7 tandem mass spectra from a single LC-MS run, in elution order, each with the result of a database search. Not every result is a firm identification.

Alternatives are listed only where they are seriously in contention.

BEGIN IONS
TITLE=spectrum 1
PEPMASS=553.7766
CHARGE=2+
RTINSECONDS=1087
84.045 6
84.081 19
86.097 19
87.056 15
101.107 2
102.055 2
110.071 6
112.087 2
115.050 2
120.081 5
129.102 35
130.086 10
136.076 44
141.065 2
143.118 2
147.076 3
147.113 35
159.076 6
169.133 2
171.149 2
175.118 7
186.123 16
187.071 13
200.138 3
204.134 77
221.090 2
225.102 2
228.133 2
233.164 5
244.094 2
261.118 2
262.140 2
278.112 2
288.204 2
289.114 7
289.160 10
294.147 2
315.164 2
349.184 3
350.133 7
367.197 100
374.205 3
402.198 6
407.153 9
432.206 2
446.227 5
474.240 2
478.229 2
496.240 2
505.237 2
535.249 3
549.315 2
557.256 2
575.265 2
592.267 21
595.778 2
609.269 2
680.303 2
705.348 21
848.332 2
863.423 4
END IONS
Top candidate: SSNLLSTDNR
Estimated probability: 70%
Alternative assignments: none in contention
Measured neutral mass: 1105.539 Da
Identified fragments:
y1+: 175.12
y2+: 289.16
y4+: 505.24
y5+: 592.27
y6+: 705.35
b3+: 289.11
b4+: 402.20
a2+: 147.08
a3+: 261.12
a4+: 374.21
Imm-L/I: 86.10
Imm-N: 87.06
Imm-R-NH3: 112.09

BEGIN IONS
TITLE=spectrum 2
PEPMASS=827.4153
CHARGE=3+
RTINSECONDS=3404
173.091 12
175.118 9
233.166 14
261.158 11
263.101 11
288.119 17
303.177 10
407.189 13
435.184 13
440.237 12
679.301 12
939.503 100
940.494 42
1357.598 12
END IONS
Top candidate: TADFIAAFLSENNFPTTSIHGAR
Estimated probability: 90%
Alternative assignments: none in contention
Elemental formula: C111H166N30O35; Calculated monoisotopic mass: 2479.2132 Da; Matched intensity: 77%; Bonds covered: 7 of 22; Measured neutral mass: 2479.224 Da
Identified fragments:
y1+: 175.12
y3+: 303.18
y4+: 440.24
y9+: 939.50
b2+: 173.09
b3+: 288.12
b4+: 435.18
a4+: 407.19
internal FI-CO: 233.17
internal FI: 261.16
internal DF: 263.10

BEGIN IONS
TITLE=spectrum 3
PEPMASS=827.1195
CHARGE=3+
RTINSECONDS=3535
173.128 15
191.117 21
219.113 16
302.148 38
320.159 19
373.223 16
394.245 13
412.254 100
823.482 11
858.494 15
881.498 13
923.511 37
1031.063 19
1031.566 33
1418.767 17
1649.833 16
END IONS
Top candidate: AFTVSQMALLLENSHLLAQPPAK
Estimated probability: 60%
Alternative assignments: none in contention
Measured neutral mass: 2478.337 Da
Identified fragments:
y4+: 412.25
y17++: 923.51
y19++: 1031.06
b2+: 219.11
b3+: 320.16
y4-H2O+: 394.25
b3-H2O+: 302.15
a2+: 191.12
y19++ isotope: 1031.57

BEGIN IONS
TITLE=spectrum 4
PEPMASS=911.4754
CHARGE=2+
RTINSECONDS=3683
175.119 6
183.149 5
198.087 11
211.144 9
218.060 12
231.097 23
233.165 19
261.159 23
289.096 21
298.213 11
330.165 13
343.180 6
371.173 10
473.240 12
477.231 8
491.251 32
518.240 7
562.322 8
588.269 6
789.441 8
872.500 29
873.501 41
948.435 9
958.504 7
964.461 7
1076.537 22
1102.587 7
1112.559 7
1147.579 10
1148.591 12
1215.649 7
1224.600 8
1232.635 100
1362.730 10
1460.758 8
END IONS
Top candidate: FITEVPSC(+57.02)VLTWLEK
Estimated probability: 90%
Alternative assignments: none in contention
Elemental formula: C85H132N18O24S; Calculated monoisotopic mass: 1820.9383 Da; Matched intensity: 40%; Bonds covered: 5 of 14; Measured neutral mass: 1820.936 Da
Identified fragments:
y6+: 789.44
y10+: 1232.64
y12+: 1460.76
b2+: 261.16
b4+: 491.25
b4-H2O+: 473.24
a2+: 233.17
internal TEV: 330.17

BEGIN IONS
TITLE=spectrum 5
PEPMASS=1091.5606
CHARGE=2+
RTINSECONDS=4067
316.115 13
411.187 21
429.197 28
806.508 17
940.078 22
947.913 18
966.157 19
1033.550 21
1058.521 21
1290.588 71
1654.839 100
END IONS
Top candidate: EEGLVPFMFVGTLESITNAK
Estimated probability: 60%
Alternative assignments: none in contention
Measured neutral mass: 2181.107 Da
Identified fragments:
y10+: 1033.55
y15+: 1654.84
b3+: 316.12
b4+: 429.20
b4-H2O+: 411.19

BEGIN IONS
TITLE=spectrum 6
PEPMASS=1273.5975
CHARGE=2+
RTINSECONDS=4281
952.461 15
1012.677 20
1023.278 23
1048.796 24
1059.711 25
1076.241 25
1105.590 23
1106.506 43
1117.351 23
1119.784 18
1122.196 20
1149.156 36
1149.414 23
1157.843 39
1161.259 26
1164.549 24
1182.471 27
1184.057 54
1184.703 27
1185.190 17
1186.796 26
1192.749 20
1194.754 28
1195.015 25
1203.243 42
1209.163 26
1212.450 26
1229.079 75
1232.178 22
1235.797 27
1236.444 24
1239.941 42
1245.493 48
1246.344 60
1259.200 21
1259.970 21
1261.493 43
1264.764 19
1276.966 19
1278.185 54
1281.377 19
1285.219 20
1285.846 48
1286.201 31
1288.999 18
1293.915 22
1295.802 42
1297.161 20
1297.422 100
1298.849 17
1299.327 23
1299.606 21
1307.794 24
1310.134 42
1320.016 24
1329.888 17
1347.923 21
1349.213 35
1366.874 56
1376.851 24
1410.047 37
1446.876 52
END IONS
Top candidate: no reliable match
Measured neutral mass: 2545.180 Da

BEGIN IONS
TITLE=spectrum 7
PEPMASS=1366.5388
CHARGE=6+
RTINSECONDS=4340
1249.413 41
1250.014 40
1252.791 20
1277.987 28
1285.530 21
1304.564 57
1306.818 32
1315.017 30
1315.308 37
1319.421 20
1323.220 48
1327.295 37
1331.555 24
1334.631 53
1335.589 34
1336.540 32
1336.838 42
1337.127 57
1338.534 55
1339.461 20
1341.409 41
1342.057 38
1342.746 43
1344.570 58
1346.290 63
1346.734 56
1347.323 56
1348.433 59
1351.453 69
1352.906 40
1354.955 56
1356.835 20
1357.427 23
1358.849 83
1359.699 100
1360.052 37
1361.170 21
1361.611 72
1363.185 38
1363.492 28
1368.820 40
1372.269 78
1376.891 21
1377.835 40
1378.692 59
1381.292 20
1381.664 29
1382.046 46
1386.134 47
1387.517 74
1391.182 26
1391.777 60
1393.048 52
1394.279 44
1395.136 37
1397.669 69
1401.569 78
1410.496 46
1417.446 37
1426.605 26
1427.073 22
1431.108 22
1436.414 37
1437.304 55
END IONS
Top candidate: none found
Measured neutral mass: 8193.189 Da

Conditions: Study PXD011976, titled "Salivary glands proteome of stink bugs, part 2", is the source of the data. Sample species: Nezara viridula. Salivary gland proteomes of two phytophagous stink bugs, the invasive brown marmorated stink bug and the native southern green stink bug, were characterised by LC-MS/MS to compare salivary protein functions relevant to plant-insect interactions. This part of the dataset holds the southern green stink bug sample. Digestion of the proteins employed trypsin. For these measurements the instrument was Q Exactive Plus.